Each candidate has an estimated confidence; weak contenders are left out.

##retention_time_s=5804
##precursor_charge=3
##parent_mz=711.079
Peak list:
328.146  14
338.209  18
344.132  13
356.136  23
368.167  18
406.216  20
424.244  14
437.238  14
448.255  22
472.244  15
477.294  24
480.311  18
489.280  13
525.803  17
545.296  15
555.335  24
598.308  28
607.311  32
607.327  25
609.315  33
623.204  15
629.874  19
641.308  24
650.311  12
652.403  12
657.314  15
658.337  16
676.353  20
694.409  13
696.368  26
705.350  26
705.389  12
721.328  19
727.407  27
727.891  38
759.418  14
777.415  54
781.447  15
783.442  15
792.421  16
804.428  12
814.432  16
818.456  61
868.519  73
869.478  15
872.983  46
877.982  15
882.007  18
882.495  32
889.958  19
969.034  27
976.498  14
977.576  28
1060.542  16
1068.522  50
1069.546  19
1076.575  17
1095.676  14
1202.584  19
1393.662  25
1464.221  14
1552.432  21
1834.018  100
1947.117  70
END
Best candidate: ALLAGATFQYVKPLLAAEVR, probability 0.90
Molecular formula: C100H163N25O26; Theoretical neutral mass: 2130.2201 Da; Bond coverage: 7 of 19; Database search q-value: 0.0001
Peaks accounted for:
| m/z | ion |
|---|---|
| 545.296 | y5 |
| 629.874 | y11^2 |
| 705.389 | parent-NH3^3 |
| 727.407 | b8-H2O |
| 868.519 | y8 |
| 872.983 | y16-H2O^2 |
| 882.007 | y16^2 |
| 1095.676 | y10 |
| 1834.018 | y17 |
| 1947.117 | y18 |

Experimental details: The enzyme used for digestion was trypsin. Tandem mass spectra were obtained on timsTOF Pro.